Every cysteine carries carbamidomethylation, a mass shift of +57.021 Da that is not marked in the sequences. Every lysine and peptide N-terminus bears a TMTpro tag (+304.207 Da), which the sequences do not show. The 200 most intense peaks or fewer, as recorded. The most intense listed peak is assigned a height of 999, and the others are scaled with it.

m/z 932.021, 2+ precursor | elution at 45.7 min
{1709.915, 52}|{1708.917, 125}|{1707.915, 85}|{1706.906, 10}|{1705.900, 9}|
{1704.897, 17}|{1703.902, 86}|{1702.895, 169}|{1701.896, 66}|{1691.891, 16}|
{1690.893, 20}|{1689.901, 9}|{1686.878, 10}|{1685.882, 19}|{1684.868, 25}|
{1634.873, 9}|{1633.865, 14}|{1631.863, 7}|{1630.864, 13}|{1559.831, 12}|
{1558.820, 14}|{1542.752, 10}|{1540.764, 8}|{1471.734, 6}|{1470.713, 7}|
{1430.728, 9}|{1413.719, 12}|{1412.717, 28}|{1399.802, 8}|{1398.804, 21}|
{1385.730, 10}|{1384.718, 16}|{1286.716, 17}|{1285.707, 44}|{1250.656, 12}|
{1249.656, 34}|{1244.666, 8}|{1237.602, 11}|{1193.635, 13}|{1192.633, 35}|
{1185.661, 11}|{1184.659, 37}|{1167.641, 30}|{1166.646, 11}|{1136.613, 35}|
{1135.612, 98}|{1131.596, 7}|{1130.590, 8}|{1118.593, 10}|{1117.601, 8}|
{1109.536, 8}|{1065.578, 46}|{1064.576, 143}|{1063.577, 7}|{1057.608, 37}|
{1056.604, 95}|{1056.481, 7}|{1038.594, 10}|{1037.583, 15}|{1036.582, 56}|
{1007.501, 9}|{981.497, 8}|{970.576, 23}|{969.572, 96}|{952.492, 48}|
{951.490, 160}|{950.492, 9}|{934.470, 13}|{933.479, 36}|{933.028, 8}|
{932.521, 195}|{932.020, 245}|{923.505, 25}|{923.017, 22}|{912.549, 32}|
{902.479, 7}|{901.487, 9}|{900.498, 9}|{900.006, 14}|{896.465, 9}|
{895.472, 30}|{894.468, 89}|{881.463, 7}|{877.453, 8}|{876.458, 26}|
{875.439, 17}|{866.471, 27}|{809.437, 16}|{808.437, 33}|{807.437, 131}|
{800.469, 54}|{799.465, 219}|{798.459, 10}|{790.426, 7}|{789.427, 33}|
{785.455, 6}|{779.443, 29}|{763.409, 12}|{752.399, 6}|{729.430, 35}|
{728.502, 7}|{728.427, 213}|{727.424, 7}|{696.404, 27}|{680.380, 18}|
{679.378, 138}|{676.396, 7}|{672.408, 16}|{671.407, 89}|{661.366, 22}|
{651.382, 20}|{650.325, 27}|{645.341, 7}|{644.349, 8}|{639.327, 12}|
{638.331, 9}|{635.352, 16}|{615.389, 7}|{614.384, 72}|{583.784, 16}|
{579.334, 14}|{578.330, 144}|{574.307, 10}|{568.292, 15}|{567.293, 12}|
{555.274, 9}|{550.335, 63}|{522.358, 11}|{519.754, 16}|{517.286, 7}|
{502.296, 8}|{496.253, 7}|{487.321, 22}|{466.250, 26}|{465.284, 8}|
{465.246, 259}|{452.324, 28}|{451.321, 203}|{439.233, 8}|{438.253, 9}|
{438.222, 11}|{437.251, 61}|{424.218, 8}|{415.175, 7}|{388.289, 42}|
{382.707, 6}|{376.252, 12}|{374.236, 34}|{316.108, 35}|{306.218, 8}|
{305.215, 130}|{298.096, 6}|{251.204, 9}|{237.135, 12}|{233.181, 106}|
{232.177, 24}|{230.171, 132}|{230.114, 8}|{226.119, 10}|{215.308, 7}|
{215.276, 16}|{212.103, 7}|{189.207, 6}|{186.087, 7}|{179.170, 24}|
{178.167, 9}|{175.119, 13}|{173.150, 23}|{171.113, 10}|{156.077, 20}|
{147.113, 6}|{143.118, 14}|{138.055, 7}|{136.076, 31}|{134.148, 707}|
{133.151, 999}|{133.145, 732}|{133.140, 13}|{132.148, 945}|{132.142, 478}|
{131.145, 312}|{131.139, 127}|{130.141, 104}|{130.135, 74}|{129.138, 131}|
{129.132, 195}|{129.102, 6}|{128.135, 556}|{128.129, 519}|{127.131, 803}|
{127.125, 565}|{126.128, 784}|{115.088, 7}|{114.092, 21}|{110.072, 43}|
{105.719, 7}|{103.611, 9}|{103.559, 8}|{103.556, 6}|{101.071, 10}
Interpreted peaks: y1 +K (451.32), y2 +Y (614.38), y3 +G (671.41), y4 +G (728.43), y5 +A (799.47), y6 +I (912.55), y7 +G (969.57), y8 +S (1056.60), y9 +Q (1184.66), y10 +T (1285.71), y11 +L (1398.80), b1 +C (465.25), b2 +L (578.33), b3 +T (679.38), b4 +Q (807.44), b5 +S (894.47), b6 +G (951.49), b7 +I (1064.58), b8 +A (1135.61), b9 +G (1192.63), b10 +G (1249.66), b11 +Y (1412.72), y9-H2O (1166.65), y9-NH3 (1167.64), b3-H2O (661.37), b4-H2O (789.43), b5-H2O (876.46), b6-NH3 (934.47), b8-H2O (1117.60), b8-NH3 (1118.59), a1 (437.25), a2 (550.34), a3 (651.38), a4 (779.44), a5 (866.47), a7 (1036.58), a11 (1384.72), p-H2O++ (923.02), p-NH3++ (923.51), p++ (932.02), internal GI-CO (143.12), internal GI (171.11), internal AGG (186.09), internal TQ-H2O (212.10), internal TQ (230.11), Q immonium (101.07), Y immonium (136.08), cleaved tag (305.22), reporter (126.13), reporter (127.13), reporter (127.13), reporter (128.13), reporter (128.14), reporter (129.13), reporter (129.14), reporter (130.14), reporter (130.14), reporter (131.14), reporter (131.15), reporter (132.14), reporter (132.15), reporter (133.14), reporter (133.15), reporter (133.15), reporter (134.15), cleaved tag 13C (306.22), a1 13C (438.25), y1 13C (452.32), b1 13C (466.25), b2 13C (579.33), y2 13C (615.39), y3 13C (672.41), b3 13C (680.38), y4 13C (729.43), b4-H2O 13C (790.43), y5 13C (800.47), b4 13C (808.44), b4 13C2 (809.44), b5 13C (895.47), p++ 13C (932.52), p++ 13C2 (933.03), b6 13C (952.49), y7 13C (970.58), a7 13C (1037.58), a7 13C2 (1038.59), y8 13C (1057.61), b7 13C (1065.58), b8 13C (1136.61), y9 13C (1185.66), b9 13C (1193.64), b10 13C (1250.66), y10 13C (1286.72), a11 13C (1385.73), y11 13C (1399.80), b11 13C (1413.72)
First choice: CLTQSGIAGGYK (near certain)
Modified residues: only the fixed ones | Calculated monoisotopic mass: 1862.0217 Da | Share of listed intensity explained: 86% | Bond coverage: 11 of 11 | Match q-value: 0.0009 | Protein match: Sorcin (SRI, P30626) | Position in protein: 57-68 | Precursor neutral mass: 1862.027 Da | Order taken from the database: none

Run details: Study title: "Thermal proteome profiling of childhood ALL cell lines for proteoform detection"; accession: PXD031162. The biological source of the sample is Homo sapiens. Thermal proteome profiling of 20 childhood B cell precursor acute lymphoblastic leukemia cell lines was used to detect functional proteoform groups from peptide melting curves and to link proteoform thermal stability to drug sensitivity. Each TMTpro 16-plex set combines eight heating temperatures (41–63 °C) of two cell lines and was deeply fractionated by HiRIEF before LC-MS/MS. Conditions of this sample: material: cells; health: childhood B cell precursor acute lymphoblastic leukemia; extract: soluble protein after heat treatment; fraction: 55. Peptides were generated by digestion with trypsin. The instrument was Q Exactive HF, and the fragmentation method was HCD.